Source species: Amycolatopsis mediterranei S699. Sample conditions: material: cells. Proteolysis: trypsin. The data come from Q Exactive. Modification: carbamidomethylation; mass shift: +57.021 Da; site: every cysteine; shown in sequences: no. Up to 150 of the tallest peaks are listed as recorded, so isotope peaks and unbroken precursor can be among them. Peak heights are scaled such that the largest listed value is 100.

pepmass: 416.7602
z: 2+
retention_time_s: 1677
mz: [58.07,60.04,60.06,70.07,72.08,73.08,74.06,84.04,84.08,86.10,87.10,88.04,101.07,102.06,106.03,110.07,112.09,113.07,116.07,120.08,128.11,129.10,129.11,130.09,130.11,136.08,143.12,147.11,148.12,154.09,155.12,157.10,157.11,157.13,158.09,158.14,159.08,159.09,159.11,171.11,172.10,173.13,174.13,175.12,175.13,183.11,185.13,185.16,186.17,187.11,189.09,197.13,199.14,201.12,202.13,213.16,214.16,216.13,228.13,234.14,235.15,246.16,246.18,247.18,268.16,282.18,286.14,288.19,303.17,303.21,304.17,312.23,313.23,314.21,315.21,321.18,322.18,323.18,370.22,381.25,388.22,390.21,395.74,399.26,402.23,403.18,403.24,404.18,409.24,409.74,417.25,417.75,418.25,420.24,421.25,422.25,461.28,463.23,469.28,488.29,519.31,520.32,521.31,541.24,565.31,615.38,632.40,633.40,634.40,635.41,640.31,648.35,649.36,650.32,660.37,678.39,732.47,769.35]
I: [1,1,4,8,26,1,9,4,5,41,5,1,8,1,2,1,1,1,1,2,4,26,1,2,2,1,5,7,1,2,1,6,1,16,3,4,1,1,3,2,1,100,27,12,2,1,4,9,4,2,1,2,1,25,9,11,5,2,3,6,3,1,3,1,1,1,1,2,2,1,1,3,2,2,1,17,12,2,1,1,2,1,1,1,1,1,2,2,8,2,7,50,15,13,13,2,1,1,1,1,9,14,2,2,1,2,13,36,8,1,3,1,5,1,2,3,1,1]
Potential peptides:
#1 TVIVVSSK - near certain, 99%
PTMs: none
Monoisotopic mass: 831.5066 Da
Precursor mass error: -0.9 ppm
Protein: Glucose-6-phosphate isomerase (RAM_14265, A0A9R0NVF2)
Position in protein: 132-139
Neutral mass: 831.506 Da
Order not fixed by the main ion series: T1-V2
What each peak is: imm. S 60.04; imm. V 72.08; imm. V isotope 73.08; a1 74.06; imm. K-NH3 84.08; imm. L/I 86.10; imm. L/I isotope 87.10; y1-H2O 129.10; y1-NH3 130.09; y1-H2O isotope 130.11; y1 147.11; y1 isotope 148.12; VS-CO internal 159.11; a2 173.13; a2 isotope 174.13; a2 2nd isotope 175.13; b2-H2O 183.11; VI-CO internal 185.16; VS internal 187.11; VV internal 199.14; b2 201.12; VI internal 213.16; y2-H2O 216.13; y2 234.14; y3-H2O 303.17; y3-H2O isotope 304.17; VIV internal 312.23; b3 314.21; b3 isotope 315.21; y3 321.18; IVVS internal 399.26; y4-H2O 402.23; y4 420.24; y5 519.31; y6 632.40